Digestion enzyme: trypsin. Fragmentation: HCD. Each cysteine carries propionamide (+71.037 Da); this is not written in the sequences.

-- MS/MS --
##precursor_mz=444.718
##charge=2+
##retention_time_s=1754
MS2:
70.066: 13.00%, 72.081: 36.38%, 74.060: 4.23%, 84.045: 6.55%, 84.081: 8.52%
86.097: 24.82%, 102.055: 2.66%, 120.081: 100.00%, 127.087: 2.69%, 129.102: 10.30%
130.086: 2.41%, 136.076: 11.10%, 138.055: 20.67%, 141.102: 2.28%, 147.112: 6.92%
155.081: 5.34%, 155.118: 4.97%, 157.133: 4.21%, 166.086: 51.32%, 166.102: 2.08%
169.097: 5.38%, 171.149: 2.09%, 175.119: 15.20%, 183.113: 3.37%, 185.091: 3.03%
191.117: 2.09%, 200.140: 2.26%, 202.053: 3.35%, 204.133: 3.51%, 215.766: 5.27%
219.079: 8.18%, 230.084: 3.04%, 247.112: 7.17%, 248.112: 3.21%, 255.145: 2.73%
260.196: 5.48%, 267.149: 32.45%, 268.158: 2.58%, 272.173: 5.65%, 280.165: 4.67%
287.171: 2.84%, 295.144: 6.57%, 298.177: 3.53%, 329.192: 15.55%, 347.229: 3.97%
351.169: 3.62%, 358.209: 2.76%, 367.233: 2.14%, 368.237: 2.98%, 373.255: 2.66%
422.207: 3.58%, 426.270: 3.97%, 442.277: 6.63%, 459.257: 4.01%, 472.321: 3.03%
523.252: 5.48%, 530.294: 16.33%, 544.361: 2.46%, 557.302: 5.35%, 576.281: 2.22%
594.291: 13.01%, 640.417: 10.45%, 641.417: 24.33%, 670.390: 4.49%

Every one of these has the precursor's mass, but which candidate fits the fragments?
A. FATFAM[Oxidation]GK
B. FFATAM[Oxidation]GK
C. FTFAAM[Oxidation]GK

Option B, FFATAM[Oxidation]GK. b and y ions matched: 4 for A, 7 for B and 4 for C.

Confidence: 0.99
Ions assigned: Imm-T 74.060 | Imm-K-NH3 84.081 | Imm-F 120.081 | y1-H2O 129.102 | y1-NH3 130.086 | y1 147.112 | y2 204.133 | a2 267.149 | y3-CH4SO 287.171 | b2 295.144 | y3 351.169 | y4-CH4SO 358.209 | y4 422.207 | y5-CH4SO 459.257 | y5 523.252 | y6-CH4SO 530.294 | y6-H2O 576.281 | y6 594.291